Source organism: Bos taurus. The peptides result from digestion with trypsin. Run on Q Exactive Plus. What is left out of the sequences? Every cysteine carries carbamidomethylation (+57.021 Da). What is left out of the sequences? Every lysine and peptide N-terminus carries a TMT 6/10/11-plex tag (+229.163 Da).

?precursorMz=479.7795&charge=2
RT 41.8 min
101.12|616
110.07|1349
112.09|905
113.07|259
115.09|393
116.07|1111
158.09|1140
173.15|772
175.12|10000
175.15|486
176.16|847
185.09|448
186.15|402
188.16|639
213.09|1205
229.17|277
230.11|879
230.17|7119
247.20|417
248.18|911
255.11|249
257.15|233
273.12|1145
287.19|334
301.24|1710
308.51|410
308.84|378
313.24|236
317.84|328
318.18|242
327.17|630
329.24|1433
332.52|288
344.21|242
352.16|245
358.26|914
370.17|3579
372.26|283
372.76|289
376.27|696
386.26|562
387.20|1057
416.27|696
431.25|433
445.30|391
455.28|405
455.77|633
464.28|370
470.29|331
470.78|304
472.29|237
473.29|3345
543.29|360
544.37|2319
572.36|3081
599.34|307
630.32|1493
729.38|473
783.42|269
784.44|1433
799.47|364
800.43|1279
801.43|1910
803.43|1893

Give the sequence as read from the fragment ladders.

In neutral form, the 2+ precursor at m/z 479.7795 has a mass of 957.544 Da.

y-ion ladder, read starting at the C-terminus, from H2O plus a proton (19.018):
y1 175.12: +156.10 = R
y3 387.20: +212.08 = a gap that fits D + P (order open)
y? 543.29: +156.09 = a gap that fits R, or G + V (order open)
y? 630.32: +87.03 = S
Subtract the last y ion from the whole peptide (MH+): 328.23 = V with the terminal +229.16

Beginning at a proton (1.007), read the b ions from the N-terminus:
b1 329.24: +328.23 = V with the terminal +229.16
b2 416.27: +87.03 = S
b3 473.29: +57.02 = G
b4 572.36: +99.07 = V
b6 784.44: +212.08 = a gap that fits D + P (order open)
From: last b ion; to: whole peptide (MH+ - H2O); difference: 156.10 = R

Partial sequence: VSGV[gap 212.08]R.

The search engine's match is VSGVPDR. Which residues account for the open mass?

PD weighs 212.080, for the gap of 212.08.
The whole peptide comes to 957.545 Da, against 957.544 measured.

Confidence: probable, 95%
What each peak is: 175.12 y1; 387.20 y3; 543.29 y5; 630.32 y6; 329.24 b1; 416.27 b2; 473.29 b3; 572.36 b4; 784.44 b6; 158.09 y1-NH3; 273.12 y2-NH3; 370.17 y3-NH3; 455.28 b3-H2O; 301.24 a1; 445.30 a3; 544.37 a4; 470.78 p-H2O^2; 185.09 internal PD-CO; 213.09 internal PD; 112.09 immonium R-NH3; 230.17 tag ion